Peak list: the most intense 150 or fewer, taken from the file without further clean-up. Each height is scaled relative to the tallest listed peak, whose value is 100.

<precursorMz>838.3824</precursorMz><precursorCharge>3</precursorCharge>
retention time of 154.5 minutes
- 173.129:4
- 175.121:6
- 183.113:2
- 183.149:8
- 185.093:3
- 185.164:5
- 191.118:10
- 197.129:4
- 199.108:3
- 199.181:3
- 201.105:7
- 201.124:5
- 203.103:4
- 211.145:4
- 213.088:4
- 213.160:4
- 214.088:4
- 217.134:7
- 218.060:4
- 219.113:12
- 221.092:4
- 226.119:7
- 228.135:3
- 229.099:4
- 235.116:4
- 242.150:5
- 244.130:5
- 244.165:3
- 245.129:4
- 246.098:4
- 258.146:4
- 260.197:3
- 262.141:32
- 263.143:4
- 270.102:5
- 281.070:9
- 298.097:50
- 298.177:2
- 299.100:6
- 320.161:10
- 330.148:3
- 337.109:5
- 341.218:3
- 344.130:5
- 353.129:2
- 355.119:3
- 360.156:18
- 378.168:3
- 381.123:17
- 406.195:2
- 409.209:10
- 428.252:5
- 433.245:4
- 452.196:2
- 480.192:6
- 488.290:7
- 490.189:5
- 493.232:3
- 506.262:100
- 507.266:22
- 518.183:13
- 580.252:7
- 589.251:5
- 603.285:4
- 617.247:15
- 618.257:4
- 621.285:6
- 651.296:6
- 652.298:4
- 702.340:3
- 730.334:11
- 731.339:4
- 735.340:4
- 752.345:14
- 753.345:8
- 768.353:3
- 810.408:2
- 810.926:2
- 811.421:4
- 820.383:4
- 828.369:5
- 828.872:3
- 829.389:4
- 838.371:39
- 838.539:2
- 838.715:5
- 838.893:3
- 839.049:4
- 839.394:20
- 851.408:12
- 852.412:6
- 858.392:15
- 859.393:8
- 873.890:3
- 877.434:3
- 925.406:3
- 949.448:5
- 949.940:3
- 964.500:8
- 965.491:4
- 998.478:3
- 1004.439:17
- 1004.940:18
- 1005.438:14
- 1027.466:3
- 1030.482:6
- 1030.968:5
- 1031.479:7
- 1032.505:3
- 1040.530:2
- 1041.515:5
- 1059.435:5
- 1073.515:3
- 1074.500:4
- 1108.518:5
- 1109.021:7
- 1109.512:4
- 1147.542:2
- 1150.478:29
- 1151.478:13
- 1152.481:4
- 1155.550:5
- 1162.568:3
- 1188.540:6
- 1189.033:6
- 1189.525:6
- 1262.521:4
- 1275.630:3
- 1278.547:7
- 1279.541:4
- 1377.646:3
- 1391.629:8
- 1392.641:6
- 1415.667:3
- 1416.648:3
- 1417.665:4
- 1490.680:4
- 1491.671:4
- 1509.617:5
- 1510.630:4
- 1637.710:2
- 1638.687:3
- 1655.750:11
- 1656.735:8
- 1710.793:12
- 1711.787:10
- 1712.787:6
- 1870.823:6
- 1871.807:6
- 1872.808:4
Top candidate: HC(cam)GYVLQPSTMRDEAFDPFDK
Chance of being right: 99%
Mods: carbamidomethylation on C2; Molecular formula: C110H161N29O35S2; Monoisotopic mass: 2512.1151 Da; Matched intensity: 52%; Bonds covered: 12 of 20; Species: Homo sapiens; Measured neutral mass: 2512.125 Da
Marked peaks:
185.09,internal PS
185.16,internal VL-CO
191.12,internal AF-CO
213.09,internal DP
213.16,internal VL
217.13,internal PF-CO
218.06,internal C(cam)G
219.11,internal AF
221.09,internal GY
226.12,internal QP
242.15,internal LQ
244.13,y2-H2O
245.13,internal PF
262.14,y2
263.14,y2 isotope
270.10,a2
298.10,b2
299.10,b2 isotope
320.16,internal GYV
337.11,b3-H2O
341.22,internal VLQ
355.12,b3
360.16,internal FDP
381.12,internal C(cam)GY
409.21,y3
433.25,internal GYVL
480.19,internal C(cam)GYV
490.19,a4
506.26,y4
507.27,y4 isotope
518.18,b4
603.29,y5-H2O
617.25,b5
621.29,y5
702.34,a6
730.33,b6
731.34,b6 isotope
768.35,y6
828.37,y14 2+
828.87,y14 2+ isotope
858.39,b7
859.39,b7 isotope
998.48,y17 2+
1004.44,b17 2+
1004.94,b17 2+ isotope
1005.44,b17 2+ 2nd isotope
1108.52,y19 2+
1109.02,y19 2+ isotope
1188.54,y20 2+
1189.03,y20 2+ isotope
1189.53,y20 2+ 2nd isotope
1637.71,y14-H2O
1655.75,y14

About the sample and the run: The analysed material came from Homo sapiens. Experimental condition: material: cell line; strain: OVSAHO. Digest: trypsin. Fragmentation method: HCD.